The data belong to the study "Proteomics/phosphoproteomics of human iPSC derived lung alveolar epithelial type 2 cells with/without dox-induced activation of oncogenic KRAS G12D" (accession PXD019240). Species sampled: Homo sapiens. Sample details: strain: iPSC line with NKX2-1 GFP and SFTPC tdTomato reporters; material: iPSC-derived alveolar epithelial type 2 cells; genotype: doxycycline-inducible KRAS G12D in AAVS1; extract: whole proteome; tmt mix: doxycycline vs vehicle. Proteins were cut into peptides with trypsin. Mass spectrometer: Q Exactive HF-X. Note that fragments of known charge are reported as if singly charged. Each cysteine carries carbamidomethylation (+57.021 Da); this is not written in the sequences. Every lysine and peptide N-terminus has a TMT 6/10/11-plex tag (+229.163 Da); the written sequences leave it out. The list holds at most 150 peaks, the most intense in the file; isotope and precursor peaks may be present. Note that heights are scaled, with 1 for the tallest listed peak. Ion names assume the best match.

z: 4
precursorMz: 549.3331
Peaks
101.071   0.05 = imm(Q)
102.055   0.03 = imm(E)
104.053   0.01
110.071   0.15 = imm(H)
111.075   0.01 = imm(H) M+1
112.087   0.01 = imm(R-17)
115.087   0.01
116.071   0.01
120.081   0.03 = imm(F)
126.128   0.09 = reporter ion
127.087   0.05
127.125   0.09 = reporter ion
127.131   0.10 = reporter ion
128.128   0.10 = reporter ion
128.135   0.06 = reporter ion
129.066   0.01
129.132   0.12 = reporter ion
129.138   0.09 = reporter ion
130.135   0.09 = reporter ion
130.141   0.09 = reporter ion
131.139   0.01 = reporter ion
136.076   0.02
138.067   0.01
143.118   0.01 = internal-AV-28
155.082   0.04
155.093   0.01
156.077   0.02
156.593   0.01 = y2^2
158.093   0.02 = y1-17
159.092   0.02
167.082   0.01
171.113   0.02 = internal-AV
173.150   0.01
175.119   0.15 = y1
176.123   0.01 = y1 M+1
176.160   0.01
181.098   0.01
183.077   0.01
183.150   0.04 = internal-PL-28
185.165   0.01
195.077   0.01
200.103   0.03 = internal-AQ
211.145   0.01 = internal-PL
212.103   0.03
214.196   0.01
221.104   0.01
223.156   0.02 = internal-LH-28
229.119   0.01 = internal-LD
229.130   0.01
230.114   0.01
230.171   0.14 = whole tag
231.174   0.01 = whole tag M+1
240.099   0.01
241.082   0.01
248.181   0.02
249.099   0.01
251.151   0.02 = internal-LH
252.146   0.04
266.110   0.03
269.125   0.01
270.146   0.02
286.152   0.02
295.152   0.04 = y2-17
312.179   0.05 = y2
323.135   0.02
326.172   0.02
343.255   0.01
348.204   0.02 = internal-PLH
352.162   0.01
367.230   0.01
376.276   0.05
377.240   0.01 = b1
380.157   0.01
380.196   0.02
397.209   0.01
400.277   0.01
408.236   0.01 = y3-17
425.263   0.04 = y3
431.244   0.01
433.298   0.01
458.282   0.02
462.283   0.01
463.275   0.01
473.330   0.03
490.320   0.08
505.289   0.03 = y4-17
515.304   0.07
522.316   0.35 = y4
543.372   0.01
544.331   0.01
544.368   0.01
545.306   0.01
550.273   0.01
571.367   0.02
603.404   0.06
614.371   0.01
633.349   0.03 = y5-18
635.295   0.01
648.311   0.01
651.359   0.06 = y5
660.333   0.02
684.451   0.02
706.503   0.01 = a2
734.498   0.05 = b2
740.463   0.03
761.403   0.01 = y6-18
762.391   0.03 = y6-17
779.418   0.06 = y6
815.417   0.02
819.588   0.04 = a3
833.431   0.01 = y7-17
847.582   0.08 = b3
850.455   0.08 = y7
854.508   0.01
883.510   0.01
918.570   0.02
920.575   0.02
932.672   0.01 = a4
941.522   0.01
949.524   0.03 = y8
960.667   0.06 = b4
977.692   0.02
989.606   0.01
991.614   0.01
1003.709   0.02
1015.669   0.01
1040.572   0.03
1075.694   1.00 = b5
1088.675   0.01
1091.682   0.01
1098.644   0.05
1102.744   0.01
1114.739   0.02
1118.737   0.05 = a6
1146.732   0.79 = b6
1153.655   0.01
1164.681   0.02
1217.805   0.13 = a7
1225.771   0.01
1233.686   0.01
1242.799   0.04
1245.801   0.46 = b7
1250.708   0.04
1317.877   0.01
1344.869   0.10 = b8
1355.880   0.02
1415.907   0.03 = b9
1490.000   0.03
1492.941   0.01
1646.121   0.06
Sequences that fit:
1. FKILDAVVAQEPLHR, almost certain, 99%
Mods: only the fixed ones; Calculated mass: 2193.3040 Da; Mass error: -0.3 ppm; Matched intensity: 76%; Bonds covered: 14 of 14; Protein's organism: Homo sapiens; Order not fixed by the main ion series: none